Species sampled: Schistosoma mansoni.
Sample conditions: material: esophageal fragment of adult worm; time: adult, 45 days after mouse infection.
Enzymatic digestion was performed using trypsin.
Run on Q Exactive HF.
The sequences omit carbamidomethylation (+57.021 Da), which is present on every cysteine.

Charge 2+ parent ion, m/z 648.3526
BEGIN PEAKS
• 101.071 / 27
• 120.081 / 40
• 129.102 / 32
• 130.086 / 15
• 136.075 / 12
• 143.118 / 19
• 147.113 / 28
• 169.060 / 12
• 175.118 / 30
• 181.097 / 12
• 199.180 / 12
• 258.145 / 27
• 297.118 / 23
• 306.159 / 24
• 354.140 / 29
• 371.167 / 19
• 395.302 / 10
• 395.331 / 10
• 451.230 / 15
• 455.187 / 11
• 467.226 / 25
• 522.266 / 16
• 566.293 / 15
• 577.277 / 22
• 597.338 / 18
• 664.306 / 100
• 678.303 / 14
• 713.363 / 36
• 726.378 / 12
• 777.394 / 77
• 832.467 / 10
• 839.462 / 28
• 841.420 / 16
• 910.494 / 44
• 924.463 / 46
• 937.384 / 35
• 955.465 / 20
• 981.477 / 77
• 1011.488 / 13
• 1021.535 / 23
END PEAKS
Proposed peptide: SGLQAIEHAIEK (confidence 0.99)
Modifications: none; Elemental formula: C56H94N16O19; Calculated mass: 1294.6881 Da; Precursor error: +2.0 ppm; Explained intensity: 27%; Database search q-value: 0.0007; From protein: Glutamine synthetase (G4V9E4); Taxon: Schistosoma mansoni; Precursor neutral mass: 1294.691 Da; Order not shown by the fragments: S1-L3, H8-E11
Assigned peaks: 910.494: y8, 129.102: y1-H2O, 839.462: y7, 147.113: y1, 258.145: b3, 101.071: imm Q, 1021.535: y9-NH3, 597.338: y5, 130.086: y1-NH3, 566.293: b11-H2O++, 451.230: int. AIEH, 726.378: y6
Probably mixed in: EGQGFISAAEMR, 2+, precursor 648.31. Ions: 175.118: y1, 306.159: y2, 577.277: y5, 664.306: y6, 777.394: y7, 924.463: y8, 981.477: y9